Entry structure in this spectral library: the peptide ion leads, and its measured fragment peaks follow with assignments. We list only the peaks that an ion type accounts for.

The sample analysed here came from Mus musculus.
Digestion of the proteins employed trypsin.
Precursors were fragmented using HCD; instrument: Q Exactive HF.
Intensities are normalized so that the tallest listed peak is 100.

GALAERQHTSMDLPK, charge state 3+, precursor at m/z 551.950
101.071	62	a2
102.055	23	Imm-E
110.072	31	Imm-H
129.066	28	b2
129.102	42	y1-H2O
130.086	25	y1-NH3
147.113	48	y1
226.155	29	y2-H2O
242.150	42	b3
244.165	100	y2
357.253	29	y3
509.265	12	y13 3+
545.946	21	prec-H2O 3+
640.300	25	b12-H2O 2+
649.301	81	b12 2+
690.349	20	y6
706.850	56	y12 2+
763.389	20	y13 2+
791.390	15	y7
P(correct): 99%

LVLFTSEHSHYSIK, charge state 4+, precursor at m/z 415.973
102.055	5	Imm-E
110.072	26	Imm-H
120.081	85	Imm-F
129.102	45	y1-H2O
130.086	29	y1-NH3
136.076	7	Imm-Y
147.113	45	y1
185.165	100	a2
213.159	29	b2
221.128	12	internal FT-CO
225.098	5	internal HS
233.165	39	internal LF-CO
249.123	6	internal FT
260.197	14	y2
261.159	8	internal LF
347.228	13	y3
436.225	13	y7 2+
491.739	4	y8-H2O 2+
500.748	6	y8 2+
510.292	11	y4
544.262	19	y9 2+
585.780	8	y10-H2O 2+
586.273	7	y10-NH3 2+
594.786	36	y10 2+
647.348	8	y5
659.318	9	y11-H2O 2+
668.317	17	y11 2+
734.379	15	y6
871.438	10	y7
1087.512	6	y9
P(correct): 99%

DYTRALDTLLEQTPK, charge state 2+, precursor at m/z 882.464
101.071	8	Imm-Q
102.055	3	Imm-E
129.102	19	y1-H2O
130.086	7	y1-NH3
136.076	11	Imm-Y
147.113	21	y1
226.155	22	y2-H2O
240.098	5	internal EQ-H2O
243.133	4	internal LE
244.165	100	y2
251.102	4	a2
258.108	4	internal EQ
345.213	19	y3
456.247	5	y4-NH3
473.269	8	y4
525.267	7	b9 2+
536.244	5	b4
581.811	4	b10 2+
602.313	7	y5
646.327	4	b11 2+
715.401	4	y6
720.363	9	b6
815.949	4	y14-H2O 2+
824.947	24	y14 2+
835.393	35	b7
873.456	43	prec-H2O 2+
929.533	18	y8
936.439	9	b8
1044.540	5	y9
1049.526	23	b9
1162.612	25	b10
1228.665	4	y11
1263.659	5	a11
1291.650	29	b11
1391.705	4	a12
1419.712	15	b12
1492.754	12	a13
1502.754	11	b13-H2O
1520.756	34	b13
P(correct): 99%